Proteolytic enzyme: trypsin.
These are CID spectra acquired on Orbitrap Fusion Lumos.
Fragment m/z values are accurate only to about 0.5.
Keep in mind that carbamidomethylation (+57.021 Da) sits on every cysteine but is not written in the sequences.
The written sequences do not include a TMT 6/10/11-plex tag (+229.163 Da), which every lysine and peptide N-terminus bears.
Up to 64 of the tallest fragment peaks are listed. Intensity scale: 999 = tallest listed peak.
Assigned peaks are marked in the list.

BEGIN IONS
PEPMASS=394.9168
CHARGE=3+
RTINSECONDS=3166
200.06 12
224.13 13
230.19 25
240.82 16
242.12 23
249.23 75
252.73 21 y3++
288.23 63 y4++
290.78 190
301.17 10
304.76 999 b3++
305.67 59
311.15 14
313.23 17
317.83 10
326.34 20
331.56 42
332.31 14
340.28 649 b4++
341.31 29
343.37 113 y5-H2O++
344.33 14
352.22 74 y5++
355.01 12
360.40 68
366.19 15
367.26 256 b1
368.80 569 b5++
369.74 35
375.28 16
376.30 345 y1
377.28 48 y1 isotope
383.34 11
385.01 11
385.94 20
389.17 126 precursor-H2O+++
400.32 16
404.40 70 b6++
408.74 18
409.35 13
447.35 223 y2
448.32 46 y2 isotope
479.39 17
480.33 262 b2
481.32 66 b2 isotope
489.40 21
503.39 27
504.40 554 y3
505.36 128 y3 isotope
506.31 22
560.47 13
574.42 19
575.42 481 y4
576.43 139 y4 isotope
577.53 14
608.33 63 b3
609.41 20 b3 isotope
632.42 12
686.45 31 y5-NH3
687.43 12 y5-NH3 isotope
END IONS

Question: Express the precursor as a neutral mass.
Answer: The expression (m/z − 1.00728) × 3 evaluates to 1181.729 Da.

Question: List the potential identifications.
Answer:
1) HIQAGAK (confidence 99%)